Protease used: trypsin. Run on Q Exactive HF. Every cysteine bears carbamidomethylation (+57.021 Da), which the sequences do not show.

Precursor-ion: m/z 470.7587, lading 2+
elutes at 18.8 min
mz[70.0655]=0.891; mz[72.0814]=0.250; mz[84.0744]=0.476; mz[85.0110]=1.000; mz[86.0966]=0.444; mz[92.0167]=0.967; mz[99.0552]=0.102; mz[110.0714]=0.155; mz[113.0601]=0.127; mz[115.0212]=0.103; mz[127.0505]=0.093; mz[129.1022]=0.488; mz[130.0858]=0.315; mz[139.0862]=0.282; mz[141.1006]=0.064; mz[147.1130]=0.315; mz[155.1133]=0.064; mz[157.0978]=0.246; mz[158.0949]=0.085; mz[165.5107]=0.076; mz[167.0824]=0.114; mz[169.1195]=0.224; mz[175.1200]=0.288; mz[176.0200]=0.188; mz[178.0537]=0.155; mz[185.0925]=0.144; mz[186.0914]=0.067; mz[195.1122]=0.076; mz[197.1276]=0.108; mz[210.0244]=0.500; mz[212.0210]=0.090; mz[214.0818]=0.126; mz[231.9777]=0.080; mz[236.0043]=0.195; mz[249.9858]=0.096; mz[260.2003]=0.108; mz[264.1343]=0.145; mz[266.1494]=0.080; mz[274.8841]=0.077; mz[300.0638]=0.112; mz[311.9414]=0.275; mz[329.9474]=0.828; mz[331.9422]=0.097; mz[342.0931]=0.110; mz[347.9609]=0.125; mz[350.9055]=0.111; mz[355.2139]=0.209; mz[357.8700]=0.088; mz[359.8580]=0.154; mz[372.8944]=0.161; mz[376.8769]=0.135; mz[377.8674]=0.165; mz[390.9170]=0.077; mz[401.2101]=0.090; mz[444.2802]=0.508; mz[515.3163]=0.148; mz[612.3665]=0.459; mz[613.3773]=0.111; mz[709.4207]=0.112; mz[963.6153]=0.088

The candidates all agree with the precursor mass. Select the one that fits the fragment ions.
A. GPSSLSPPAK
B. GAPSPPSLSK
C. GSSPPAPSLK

GSSPPAPSLK (C). b and y ions matched to peaks: 2 for A, 1 for B and 6 for C.

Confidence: 0.99
Annotated peaks:
imm P 70.07
imm L/I 86.10
b2-H2O 127.05
y1-H2O 129.10
y1-NH3 130.09
y1 147.11
b3-H2O 214.08
PPA internal 266.15
y7++ 355.21
y4 444.28
y5 515.32
y6 612.37
y7 709.42